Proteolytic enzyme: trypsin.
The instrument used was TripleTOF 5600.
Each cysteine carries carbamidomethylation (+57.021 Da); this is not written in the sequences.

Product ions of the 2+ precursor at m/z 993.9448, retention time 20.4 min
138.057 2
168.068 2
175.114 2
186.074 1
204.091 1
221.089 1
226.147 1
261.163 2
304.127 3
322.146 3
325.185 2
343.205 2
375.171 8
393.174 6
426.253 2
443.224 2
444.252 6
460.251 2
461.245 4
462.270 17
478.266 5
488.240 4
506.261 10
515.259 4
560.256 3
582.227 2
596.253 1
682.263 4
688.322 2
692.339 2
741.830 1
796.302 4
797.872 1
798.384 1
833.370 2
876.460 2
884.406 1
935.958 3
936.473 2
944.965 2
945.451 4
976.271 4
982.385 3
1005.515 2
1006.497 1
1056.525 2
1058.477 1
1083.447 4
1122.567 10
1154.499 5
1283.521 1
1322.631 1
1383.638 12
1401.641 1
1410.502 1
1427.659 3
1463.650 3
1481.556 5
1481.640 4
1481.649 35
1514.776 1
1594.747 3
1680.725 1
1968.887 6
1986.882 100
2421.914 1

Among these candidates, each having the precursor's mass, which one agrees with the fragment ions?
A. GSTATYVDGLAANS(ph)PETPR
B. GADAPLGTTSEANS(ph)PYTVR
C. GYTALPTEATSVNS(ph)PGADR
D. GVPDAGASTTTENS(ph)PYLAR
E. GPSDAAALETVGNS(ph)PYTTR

Select C (GYTALPTEATSVNS(ph)PGADR). Matched b and y ions per candidate: 0 for A, 0 for B, 14 for C, 0 for D and 0 for E.

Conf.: firm
Ion assignments: b2 = 221.089; b3-H2O = 304.127; b3 = 322.146; b4-H2O = 375.171; b4 = 393.174; a5 = 478.266; b5 = 506.261; y5 = 515.259; y6 = 682.263; y14-H3PO4++ = 692.339; y7 = 796.302; y15++ = 797.872; y16++ = 833.370; y9-H3PO4 = 884.406; parent-H3PO4++ = 944.965; y9 = 982.385; y11-H3PO4 = 1056.525; y10 = 1083.447; y11 = 1154.499; y12 = 1283.521; y14-H3PO4 = 1383.638; y14 = 1481.640; b17-NH3 = 1680.725; parent = 1986.882